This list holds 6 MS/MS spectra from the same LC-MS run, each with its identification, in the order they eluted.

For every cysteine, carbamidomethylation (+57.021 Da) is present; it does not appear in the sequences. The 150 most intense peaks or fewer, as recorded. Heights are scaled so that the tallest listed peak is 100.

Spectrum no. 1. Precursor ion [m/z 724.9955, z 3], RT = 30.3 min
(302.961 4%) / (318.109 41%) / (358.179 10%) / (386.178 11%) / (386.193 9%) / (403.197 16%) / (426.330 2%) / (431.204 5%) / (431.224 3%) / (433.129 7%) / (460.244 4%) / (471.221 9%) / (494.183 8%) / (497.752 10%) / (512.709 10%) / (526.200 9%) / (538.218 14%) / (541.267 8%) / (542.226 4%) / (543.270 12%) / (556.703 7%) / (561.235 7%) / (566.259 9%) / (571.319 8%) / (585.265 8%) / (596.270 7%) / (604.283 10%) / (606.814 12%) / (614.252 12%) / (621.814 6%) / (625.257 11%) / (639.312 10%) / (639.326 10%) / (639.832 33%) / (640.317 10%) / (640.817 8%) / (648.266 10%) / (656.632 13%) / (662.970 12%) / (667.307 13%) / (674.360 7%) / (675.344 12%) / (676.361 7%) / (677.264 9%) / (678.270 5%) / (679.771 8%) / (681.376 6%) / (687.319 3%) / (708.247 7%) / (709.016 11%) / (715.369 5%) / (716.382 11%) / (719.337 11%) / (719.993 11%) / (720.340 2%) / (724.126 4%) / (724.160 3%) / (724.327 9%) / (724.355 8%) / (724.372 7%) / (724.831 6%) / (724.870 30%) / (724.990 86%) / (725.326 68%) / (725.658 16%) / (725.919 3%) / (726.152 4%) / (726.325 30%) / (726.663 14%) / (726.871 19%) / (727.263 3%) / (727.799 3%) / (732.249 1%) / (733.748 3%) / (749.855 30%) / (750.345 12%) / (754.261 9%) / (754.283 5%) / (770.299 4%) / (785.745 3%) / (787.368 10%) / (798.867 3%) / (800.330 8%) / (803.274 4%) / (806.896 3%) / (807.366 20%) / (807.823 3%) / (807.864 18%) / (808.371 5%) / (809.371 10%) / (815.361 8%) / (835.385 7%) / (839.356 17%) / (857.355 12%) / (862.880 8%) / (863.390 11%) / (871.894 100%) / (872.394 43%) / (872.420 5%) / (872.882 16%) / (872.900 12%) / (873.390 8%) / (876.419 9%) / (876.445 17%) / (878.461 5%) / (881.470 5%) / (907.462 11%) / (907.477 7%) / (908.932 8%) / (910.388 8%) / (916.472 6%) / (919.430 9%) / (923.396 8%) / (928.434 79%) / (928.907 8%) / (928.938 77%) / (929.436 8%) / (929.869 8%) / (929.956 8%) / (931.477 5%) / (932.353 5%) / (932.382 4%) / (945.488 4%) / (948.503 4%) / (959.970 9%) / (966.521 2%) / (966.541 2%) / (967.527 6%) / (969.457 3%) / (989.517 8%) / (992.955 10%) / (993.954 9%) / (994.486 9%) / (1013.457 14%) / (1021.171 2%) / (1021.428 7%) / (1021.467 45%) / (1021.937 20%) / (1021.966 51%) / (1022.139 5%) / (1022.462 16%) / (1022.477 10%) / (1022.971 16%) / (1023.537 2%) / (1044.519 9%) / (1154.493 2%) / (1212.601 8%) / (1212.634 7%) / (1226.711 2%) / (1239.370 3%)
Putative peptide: MGEIEDGEADHITTDVQGQK
Probability: 99%
Competing matches: nothing close
Explained intensity: 47% | Precursor neutral mass: 2171.965 Da
Labelled peaks: 871.89 = y16++, 724.99 = p+++, 928.43 = y17++, 928.94 = y17++ 13C, 725.33 = p+++ 13C, 1021.97 = y19++ 13C, 1021.47 = y19++, 872.39 = y16++ 13C, 318.11 = b3, 749.86 = y14++, 807.37 = y15++, 807.86 = y15++ 13C, 876.45 = y8, 403.20 = a4, 1022.46 = y19++ 13C2, 725.66 = p+++ 13C2, 1022.97 = y19++ 13C3, 857.36 = b16++, 872.90 = y16++ 13C2, 863.39 = y16-NH3++, 992.96 = y18++, 919.43 = y17-H2O++, 862.88 = y16-H2O++, 989.52 = y9, 929.44 = y17++ 13C2, 674.36 = y6, 808.37 = y15++ 13C2, 431.20 = b4, 932.35 = b9, 460.24 = y4, 542.23 = b5-H2O, 807.82 = b15++, 798.87 = y15-NH3++

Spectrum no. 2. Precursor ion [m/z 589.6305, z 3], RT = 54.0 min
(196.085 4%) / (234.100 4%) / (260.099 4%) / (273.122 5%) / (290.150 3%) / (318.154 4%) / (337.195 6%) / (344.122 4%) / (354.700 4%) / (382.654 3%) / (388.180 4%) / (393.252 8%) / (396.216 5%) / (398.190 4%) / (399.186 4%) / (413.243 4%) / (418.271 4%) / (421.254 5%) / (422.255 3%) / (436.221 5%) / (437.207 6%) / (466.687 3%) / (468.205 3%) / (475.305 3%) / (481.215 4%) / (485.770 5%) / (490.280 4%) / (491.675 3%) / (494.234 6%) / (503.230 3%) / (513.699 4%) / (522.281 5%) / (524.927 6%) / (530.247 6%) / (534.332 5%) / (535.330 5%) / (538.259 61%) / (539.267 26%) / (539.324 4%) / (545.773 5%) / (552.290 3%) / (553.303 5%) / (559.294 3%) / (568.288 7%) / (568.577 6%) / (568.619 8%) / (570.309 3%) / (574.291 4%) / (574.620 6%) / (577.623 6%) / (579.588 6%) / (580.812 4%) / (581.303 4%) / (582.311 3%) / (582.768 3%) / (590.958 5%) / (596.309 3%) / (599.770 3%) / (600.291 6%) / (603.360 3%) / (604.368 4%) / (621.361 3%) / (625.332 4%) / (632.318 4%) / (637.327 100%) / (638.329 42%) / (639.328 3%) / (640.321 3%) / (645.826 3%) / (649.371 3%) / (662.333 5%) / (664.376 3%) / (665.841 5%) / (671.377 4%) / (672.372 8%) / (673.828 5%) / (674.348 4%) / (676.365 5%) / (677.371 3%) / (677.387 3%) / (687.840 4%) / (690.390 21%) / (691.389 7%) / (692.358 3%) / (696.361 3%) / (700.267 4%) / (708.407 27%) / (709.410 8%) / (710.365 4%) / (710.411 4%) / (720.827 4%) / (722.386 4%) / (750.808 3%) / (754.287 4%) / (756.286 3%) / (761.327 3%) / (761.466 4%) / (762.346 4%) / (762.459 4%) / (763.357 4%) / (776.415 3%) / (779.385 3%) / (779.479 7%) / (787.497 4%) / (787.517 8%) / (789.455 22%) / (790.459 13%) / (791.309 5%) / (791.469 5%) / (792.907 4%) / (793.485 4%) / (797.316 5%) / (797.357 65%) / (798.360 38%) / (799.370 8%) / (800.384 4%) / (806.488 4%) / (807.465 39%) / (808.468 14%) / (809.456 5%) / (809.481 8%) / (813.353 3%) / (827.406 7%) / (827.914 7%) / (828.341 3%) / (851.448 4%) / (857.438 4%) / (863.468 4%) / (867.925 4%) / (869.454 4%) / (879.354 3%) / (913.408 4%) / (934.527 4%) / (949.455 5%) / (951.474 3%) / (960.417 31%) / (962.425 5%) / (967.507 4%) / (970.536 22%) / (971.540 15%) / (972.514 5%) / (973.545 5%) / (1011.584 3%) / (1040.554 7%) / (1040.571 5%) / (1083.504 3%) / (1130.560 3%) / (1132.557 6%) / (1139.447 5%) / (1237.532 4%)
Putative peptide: ILGHLSSVYCVTFDR
Probability: 99%
Competing matches: nothing close
Explained intensity: 57% | Precursor neutral mass: 1765.870 Da
Labelled peaks: 637.33 = y5, 797.36 = y6, 538.26 = y4, 638.33 = y5 13C, 807.47 = b8, 798.36 = y6 13C, 960.42 = y7, 708.41 = b7, 539.27 = y4 13C, 789.46 = b8-H2O, 970.54 = b9, 690.39 = b7-H2O, 971.54 = b9 13C, 808.47 = b8 13C, 790.46 = b8-H2O 13C, 709.41 = b7 13C, 799.37 = y6 13C2, 827.41 = y14++, 691.39 = b7-H2O 13C, 827.91 = y14++ 13C, 530.25 = y8++, 437.21 = y3, 273.12 = y2-NH3, 534.33 = b5, 485.77 = b9++, 673.83 = y11++, 665.84 = b12++, 421.25 = b4, 791.47 = b8-H2O 13C2, 354.70 = b7++, 710.41 = b7 13C2, 762.35 = y13-NH3++, 399.19 = y6++, 290.15 = y2, 639.33 = y5 13C2, 621.36 = b6, 1130.56 = b10, 603.36 = b6-H2O

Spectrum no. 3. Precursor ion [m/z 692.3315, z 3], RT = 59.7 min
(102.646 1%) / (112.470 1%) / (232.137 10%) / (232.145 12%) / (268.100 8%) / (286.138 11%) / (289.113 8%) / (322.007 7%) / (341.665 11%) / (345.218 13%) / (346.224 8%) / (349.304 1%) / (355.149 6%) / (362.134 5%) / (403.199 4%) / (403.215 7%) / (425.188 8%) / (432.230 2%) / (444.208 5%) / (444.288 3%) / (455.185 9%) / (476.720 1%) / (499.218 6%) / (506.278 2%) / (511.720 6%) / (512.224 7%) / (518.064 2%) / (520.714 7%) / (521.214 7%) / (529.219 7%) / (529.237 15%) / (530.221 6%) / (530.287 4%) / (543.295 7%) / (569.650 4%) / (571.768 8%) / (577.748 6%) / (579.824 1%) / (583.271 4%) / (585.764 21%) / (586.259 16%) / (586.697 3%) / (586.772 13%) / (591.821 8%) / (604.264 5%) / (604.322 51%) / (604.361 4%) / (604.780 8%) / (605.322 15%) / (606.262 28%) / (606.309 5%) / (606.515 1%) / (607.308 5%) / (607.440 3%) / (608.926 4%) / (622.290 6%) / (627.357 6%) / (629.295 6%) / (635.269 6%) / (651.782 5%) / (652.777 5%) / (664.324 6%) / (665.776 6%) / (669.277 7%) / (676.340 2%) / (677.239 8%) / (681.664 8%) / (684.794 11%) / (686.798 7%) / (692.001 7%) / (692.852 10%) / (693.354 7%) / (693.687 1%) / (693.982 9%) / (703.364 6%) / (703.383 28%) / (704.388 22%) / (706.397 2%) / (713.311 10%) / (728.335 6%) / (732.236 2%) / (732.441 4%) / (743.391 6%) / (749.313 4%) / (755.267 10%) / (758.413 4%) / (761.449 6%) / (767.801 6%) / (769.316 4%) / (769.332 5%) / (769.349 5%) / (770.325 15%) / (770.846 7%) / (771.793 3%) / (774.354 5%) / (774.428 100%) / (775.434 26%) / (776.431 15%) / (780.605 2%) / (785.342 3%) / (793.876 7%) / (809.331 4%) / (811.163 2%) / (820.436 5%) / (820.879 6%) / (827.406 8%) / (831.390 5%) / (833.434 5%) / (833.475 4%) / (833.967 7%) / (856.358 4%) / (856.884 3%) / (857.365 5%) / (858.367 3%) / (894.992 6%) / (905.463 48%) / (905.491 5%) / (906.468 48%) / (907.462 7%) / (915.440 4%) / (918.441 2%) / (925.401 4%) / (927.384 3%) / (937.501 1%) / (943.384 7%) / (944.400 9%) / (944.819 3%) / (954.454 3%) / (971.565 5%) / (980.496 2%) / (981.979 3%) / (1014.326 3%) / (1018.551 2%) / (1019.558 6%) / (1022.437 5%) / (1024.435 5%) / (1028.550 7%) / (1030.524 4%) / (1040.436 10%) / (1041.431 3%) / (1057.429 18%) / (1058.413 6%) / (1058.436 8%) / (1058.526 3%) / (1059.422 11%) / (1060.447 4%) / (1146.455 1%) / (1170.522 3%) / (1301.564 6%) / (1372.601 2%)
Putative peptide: FHSAYYSSNLMAVCVLGR
Probability: 99%
Competing matches: nothing close
Explained intensity: 45% | Precursor neutral mass: 2073.973 Da
Labelled peaks: 774.43 = y7, 604.32 = y5, 905.46 = y8, 906.47 = y8 13C, 606.26 = b5, 703.38 = y6, 775.43 = y7 13C, 704.39 = y6 13C, 585.76 = b10++, 1057.43 = b9, 776.43 = y7 13C2, 605.32 = y5 13C, 345.22 = y3, 232.14 = y2, 425.19 = b4-H2O, 1058.44 = b9 13C, 289.11 = SSN internal, 686.80 = b12++, 520.71 = b9-NH3++, 943.38 = b8, 529.22 = b9++, 521.21 = b9-NH3++ 13C, 1301.56 = b11, 857.37 = b15-NH3++, 769.33 = b6, 925.40 = b8-H2O, 856.36 = b7, 1170.52 = b10, 856.88 = b15-H2O++, 444.29 = y4, 1372.60 = b12, 1018.55 = y9

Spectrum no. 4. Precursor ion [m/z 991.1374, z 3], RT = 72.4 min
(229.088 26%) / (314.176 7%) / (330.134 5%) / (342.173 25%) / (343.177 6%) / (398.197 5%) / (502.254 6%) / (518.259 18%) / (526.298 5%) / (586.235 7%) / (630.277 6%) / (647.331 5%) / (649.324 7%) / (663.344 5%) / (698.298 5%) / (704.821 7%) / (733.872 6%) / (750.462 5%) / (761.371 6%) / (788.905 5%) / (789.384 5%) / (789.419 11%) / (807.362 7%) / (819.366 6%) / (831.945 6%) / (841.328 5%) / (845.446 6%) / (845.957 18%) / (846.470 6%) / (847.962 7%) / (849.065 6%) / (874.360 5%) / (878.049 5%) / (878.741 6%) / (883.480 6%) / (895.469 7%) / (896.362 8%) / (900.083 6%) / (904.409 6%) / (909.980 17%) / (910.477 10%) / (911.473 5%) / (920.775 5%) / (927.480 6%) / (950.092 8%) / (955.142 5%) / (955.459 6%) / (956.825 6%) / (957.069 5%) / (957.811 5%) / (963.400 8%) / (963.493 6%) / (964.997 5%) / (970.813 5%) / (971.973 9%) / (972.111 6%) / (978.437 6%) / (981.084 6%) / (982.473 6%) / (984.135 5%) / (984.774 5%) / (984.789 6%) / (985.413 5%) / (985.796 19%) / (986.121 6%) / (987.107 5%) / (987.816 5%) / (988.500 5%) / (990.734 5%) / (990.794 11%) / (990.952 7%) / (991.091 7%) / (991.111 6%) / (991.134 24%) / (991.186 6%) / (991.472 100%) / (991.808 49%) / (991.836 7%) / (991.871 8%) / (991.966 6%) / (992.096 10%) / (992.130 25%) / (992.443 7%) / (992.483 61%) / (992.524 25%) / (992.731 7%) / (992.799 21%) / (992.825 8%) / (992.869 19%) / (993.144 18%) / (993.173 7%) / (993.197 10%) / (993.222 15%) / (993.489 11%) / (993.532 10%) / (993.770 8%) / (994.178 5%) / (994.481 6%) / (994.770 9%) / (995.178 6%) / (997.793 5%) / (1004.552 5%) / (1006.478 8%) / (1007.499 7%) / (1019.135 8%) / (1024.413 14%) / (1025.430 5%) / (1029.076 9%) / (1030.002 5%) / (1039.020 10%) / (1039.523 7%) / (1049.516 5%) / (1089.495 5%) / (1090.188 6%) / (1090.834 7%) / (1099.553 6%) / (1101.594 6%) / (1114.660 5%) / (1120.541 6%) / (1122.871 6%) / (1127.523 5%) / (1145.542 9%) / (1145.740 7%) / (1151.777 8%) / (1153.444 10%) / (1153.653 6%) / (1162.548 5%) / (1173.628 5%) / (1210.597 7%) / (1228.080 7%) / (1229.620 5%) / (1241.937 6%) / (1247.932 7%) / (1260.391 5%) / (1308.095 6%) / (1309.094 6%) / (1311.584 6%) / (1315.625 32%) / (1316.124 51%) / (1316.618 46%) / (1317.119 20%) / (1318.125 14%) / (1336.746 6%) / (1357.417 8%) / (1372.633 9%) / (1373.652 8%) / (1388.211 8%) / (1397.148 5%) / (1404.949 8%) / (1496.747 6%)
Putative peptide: NNIPASGLHLFGINQLEEEDMMTNQR
Probability: 90%
Competing matches: nothing close
Explained intensity: 23% | Precursor neutral mass: 2970.390 Da
Labelled peaks: 1316.12 = y23++ 13C, 1316.62 = y23++ 13C2, 1315.63 = y23++, 229.09 = b2, 342.17 = b3, 991.13 = p+++, 1317.12 = y23++ 13C3, 518.26 = y4, 909.98 = b17++, 1024.41 = y8, 910.48 = b17++ 13C, 1153.44 = y9, 1039.02 = b19++, 314.18 = a3, 1039.52 = b19++ 13C, 845.45 = b16++, 904.41 = y15++, 343.18 = b3 13C, 1030.00 = b19-H2O++, 788.91 = b15++, 698.30 = y11++

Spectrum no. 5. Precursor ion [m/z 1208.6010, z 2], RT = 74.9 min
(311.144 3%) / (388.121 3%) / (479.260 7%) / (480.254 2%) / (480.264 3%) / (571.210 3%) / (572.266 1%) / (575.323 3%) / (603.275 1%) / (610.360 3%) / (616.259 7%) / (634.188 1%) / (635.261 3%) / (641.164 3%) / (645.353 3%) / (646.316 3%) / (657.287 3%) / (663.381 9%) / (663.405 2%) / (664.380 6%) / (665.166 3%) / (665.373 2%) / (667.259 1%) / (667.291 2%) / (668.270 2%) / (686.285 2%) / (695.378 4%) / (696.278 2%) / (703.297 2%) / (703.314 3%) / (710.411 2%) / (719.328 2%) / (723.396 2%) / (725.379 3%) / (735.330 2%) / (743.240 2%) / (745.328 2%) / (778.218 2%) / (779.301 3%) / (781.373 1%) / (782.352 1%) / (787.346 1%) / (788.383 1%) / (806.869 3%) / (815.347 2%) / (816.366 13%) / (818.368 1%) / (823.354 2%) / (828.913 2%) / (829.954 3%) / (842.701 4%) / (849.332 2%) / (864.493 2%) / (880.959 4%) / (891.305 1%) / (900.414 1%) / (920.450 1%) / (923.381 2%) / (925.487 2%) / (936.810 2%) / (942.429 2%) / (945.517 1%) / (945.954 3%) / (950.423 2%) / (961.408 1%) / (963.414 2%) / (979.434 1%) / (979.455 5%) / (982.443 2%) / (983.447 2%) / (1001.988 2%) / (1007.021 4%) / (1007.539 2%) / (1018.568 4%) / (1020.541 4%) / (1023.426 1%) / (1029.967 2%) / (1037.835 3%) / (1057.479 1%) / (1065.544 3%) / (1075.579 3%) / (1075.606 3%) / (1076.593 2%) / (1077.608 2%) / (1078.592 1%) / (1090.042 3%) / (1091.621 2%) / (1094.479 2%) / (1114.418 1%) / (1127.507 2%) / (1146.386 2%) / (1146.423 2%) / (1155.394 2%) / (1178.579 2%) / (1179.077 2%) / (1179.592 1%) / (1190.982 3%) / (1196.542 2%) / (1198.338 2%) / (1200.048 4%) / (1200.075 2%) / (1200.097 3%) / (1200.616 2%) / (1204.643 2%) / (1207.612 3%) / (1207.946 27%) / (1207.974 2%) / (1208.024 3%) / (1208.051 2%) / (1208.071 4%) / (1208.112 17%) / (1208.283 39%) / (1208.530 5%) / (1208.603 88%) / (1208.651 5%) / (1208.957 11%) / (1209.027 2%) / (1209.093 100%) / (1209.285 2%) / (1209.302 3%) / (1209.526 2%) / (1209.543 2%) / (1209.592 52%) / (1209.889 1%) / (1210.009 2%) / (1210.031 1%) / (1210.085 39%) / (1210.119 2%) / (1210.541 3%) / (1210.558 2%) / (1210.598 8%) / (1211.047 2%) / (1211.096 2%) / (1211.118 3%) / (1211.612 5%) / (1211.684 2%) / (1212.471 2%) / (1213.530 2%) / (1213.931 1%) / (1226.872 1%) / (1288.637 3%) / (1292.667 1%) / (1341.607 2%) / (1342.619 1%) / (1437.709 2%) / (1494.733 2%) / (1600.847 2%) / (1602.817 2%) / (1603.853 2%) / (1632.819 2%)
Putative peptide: EM[+15.9949]EPISIYFSQGGQAVAIGQFK
Probability: 90%
Competing matches: nothing close
Explained intensity: 10% | Precursor neutral mass: 2415.187 Da
Labelled peaks: 816.37 = b7, 663.38 = y6, 479.26 = y4, 616.26 = b5, 664.38 = y6 13C, 979.46 = b8, 1018.57 = y10, 388.12 = b3-H2O, 1075.58 = y11, 575.32 = y5-NH3, 480.26 = y4 13C, 1200.08 = p-NH3++, 703.30 = b6, 1213.53 = b10, 1341.61 = b11, 788.38 = a7, 1342.62 = b11 13C

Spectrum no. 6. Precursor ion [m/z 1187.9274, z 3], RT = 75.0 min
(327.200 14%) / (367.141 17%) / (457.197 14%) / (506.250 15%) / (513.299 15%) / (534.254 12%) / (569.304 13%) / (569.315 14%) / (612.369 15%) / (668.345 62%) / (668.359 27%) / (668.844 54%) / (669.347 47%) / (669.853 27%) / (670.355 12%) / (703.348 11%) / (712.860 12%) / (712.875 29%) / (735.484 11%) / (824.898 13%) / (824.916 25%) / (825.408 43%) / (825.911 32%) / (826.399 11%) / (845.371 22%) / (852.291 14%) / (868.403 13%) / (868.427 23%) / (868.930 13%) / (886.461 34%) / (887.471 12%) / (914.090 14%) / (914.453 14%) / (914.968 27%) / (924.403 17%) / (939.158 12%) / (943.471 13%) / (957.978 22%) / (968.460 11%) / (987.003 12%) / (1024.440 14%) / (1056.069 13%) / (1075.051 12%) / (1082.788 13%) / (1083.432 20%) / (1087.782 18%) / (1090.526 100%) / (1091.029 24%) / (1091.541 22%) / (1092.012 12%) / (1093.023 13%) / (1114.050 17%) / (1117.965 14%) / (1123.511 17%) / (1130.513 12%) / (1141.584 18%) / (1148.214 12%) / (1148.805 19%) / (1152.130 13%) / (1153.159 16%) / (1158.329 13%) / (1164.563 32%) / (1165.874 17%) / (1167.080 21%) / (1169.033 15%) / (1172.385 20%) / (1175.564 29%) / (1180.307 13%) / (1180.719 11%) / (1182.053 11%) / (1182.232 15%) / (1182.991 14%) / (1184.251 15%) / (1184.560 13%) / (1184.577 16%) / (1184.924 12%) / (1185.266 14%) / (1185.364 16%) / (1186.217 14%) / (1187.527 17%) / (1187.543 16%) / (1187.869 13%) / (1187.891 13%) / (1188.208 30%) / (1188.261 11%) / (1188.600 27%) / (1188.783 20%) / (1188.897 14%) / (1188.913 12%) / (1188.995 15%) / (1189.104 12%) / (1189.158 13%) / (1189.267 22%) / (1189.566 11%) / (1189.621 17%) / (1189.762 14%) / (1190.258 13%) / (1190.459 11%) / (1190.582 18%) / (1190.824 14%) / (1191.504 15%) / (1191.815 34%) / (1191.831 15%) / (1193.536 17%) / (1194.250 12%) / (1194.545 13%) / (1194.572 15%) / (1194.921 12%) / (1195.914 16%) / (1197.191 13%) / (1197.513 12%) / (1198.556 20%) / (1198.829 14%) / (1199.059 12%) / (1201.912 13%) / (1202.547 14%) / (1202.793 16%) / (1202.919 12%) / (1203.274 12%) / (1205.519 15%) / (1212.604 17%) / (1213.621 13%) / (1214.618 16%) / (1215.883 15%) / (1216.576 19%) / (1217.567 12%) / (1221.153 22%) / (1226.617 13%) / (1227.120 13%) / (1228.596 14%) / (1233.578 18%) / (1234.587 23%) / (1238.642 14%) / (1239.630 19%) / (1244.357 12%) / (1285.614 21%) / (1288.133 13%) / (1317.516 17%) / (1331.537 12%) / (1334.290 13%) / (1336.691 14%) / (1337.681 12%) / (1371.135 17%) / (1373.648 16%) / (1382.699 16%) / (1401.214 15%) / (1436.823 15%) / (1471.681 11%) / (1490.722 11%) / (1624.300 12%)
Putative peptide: QVVSVVQDEEVGLPFEASPESPPPASPDGVTEIR
Probability: 85%
Competing matches: VQVSVVQDEEVGLPFEASPESPPPASPDGVTEIR (5%)
Explained intensity: 24% | Precursor neutral mass: 3560.760 Da
Labelled peaks (top candidate): 1090.53 = y21++, 668.35 = y13++, 668.84 = y13++ 13C, 669.35 = y13++ 13C2, 886.46 = y8, 1175.56 = y23++, 669.85 = y13++ 13C3, 824.92 = y16++, 1091.03 = y21++ 13C, 868.43 = y17++, 1167.08 = y23-NH3++, 1216.58 = y24-NH3++, 1141.58 = y11, 1212.60 = b11, 1382.70 = b13, 513.30 = b5, 1182.23 = p-NH3+++, 612.37 = b6, 1238.64 = y12, 327.20 = b3, 868.93 = y17++ 13C, 887.47 = y8 13C, 703.35 = y14-NH3++, 968.46 = y19++

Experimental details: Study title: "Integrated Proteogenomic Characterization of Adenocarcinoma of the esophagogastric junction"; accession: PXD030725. The sample material stems from Homo sapiens. Tissue ground under liquid nitrogen, lysed, TCA precipitated, trypsin digested; phosphopeptides enriched by IMAC; nanoElute reversed-phase gradient, timsTOF Pro in PASEF mode. Recorded for this sample: material: esophagogastric junction tissue. The enzyme used for digestion was trypsin.